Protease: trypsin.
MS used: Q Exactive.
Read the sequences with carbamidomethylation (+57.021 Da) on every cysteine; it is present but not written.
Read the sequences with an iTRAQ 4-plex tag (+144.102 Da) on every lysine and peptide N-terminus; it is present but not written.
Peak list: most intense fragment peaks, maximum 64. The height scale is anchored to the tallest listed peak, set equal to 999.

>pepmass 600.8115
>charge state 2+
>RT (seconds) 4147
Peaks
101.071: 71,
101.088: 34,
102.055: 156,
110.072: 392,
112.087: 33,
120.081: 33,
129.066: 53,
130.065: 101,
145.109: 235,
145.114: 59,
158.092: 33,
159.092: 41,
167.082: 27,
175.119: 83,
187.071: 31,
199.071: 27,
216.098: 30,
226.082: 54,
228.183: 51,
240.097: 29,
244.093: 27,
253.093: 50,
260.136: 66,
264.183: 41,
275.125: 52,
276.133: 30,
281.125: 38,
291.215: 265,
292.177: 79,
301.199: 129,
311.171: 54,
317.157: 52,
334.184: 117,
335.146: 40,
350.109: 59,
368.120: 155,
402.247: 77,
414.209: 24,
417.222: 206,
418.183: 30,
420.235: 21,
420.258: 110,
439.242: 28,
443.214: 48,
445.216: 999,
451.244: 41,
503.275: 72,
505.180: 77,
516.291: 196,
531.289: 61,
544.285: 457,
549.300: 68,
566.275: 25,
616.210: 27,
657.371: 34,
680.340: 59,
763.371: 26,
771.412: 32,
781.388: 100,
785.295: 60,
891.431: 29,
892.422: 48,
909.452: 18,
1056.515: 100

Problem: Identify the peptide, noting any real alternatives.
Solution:
1. FQTMEEK - secure

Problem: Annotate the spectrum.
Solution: 291.215 = y1, 145.109 = intact tag, 102.055 = immonium E, 420.258 = y2, 781.388 = y5, 292.177 = b1, 402.247 = y2-18, 503.275 = b3-18, 101.071 = immonium Q, 549.300 = y3, 531.289 = y3-18, 680.340 = y4, 892.422 = y6-17, 264.183 = a1, 120.081 = immonium F, 891.431 = y6-18, 420.235 = b2, 909.452 = y6

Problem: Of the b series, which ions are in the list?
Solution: b1 and b2.

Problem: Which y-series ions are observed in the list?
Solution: y1, y2, y3, y4, y5 and y6.